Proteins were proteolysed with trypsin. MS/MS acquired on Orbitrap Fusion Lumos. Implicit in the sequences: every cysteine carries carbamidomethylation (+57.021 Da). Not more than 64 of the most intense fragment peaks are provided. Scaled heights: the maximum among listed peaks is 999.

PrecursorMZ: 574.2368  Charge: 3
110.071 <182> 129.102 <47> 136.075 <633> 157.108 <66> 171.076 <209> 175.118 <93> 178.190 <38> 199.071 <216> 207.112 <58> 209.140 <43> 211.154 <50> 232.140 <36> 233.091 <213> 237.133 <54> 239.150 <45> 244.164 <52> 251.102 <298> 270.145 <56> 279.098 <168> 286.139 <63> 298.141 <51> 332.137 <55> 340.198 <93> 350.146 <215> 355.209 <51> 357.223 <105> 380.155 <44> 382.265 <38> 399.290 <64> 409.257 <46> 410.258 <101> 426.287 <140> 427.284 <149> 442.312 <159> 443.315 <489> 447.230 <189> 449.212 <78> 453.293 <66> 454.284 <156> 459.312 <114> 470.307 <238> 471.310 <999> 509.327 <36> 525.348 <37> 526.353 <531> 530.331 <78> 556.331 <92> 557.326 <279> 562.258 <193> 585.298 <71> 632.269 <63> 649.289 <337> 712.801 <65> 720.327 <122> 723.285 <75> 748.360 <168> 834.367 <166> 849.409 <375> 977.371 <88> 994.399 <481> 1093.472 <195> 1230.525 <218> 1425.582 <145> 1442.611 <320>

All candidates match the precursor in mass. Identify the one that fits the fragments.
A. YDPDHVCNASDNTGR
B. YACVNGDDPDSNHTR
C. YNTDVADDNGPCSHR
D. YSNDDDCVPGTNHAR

(A)

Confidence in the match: 0.99
Peak annotations: 175.118 = y1+; 232.140 = y2+; 447.230 = y4+; 562.258 = y5+; 649.289 = y6+; 720.327 = y7+; 834.367 = y8+; 994.399 = y9+; 1093.472 = y10+; 1230.525 = y11+; 1442.611 = y13+; 279.098 = b2+; 157.108 = y1-H2O+; 632.269 = y6-NH3+; 977.371 = y9-NH3+; 1425.582 = y13-NH3+; 712.801 = y13-H2O++; 251.102 = a2+; 350.146 = internal PDH; 449.212 = internal PDHV; 723.285 = internal PDHVCN; 110.071 = imm(H); 136.075 = imm(Y)